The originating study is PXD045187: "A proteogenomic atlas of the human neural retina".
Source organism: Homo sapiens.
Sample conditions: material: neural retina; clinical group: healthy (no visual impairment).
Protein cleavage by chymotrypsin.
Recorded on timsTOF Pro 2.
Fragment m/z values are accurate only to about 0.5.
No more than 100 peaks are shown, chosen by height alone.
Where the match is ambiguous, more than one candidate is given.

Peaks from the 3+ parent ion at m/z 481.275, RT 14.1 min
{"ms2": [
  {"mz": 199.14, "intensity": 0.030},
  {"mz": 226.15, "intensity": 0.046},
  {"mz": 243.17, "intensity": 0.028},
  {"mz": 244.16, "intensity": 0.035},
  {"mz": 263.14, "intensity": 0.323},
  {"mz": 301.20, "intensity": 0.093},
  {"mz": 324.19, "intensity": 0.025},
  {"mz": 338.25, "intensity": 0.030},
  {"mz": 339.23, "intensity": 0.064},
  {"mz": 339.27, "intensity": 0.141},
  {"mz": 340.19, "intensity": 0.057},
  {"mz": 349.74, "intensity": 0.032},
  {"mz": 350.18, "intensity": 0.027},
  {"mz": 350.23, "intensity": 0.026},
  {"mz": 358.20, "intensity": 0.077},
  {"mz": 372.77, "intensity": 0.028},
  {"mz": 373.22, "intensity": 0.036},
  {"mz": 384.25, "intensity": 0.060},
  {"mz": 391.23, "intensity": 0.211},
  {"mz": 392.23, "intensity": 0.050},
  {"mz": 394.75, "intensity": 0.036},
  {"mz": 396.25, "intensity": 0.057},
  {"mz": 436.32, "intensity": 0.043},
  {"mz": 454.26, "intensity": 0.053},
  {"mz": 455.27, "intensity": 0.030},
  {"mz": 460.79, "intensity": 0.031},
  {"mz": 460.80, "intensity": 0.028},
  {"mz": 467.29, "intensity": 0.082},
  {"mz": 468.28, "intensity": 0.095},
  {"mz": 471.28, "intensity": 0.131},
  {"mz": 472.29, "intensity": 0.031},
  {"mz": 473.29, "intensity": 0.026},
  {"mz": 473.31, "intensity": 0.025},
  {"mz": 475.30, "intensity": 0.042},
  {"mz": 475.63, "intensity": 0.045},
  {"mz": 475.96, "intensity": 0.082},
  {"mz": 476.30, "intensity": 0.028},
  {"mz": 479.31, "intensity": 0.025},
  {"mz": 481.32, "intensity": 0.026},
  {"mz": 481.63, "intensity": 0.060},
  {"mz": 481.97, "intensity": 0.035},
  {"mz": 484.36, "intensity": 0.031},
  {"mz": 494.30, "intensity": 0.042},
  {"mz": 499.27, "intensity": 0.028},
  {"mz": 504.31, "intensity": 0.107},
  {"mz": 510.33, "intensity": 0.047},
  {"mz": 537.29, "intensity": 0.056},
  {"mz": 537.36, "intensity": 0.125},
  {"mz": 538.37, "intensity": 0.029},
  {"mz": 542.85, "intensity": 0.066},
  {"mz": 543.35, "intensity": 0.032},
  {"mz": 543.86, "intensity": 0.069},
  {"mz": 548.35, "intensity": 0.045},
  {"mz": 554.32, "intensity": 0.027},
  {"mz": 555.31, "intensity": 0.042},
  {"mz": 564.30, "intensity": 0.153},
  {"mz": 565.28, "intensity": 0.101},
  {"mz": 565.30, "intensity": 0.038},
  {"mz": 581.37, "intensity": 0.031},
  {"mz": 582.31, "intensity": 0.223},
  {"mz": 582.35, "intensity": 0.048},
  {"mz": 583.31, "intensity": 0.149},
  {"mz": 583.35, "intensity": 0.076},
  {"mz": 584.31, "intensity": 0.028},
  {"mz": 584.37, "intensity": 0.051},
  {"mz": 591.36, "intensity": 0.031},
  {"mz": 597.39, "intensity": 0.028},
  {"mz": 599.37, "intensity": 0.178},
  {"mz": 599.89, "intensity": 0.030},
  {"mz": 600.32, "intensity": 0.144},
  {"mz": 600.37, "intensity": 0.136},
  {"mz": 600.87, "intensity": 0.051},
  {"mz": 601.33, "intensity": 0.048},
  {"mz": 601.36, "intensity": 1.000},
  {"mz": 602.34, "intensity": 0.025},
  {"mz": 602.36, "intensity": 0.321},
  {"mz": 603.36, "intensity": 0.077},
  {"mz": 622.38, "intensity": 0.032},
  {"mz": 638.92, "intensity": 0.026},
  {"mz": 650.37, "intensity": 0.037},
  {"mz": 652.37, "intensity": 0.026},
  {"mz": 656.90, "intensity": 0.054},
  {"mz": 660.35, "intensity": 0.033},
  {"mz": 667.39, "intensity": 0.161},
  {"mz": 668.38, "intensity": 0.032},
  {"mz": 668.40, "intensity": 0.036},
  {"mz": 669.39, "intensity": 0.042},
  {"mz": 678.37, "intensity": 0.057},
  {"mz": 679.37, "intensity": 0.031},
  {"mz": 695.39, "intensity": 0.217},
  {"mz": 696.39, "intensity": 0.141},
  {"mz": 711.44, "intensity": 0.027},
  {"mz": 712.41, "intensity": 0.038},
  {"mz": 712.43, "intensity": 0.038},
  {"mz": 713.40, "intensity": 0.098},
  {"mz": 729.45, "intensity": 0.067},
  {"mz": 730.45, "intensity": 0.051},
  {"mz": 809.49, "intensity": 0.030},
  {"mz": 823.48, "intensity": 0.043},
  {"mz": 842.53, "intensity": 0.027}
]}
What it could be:
1) ELDKNLKPIKPM[Oxidation] (prob. 99%)
Mods: oxidation on M12
Calculated mass: 1440.8010 Da
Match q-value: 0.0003
Observed mass: 1440.803 Da
Peptide ends: one end was not made by the enzyme
Stretches of unproven order: E1-L2, K4-N5, P11-M12
Peak annotations: b2+ (243.17), y2+ (263.14), b3+ (358.20), y3+ (391.23), y3+ iso1 (392.23), b4-H2O+ (468.28), y4+ (504.31), b5-H2O+ (582.31), y5+ (601.36), y5+ iso1 (602.34), b6-H2O+ (695.39), b6+ (713.40), y6+ (729.45), y7+ (842.53)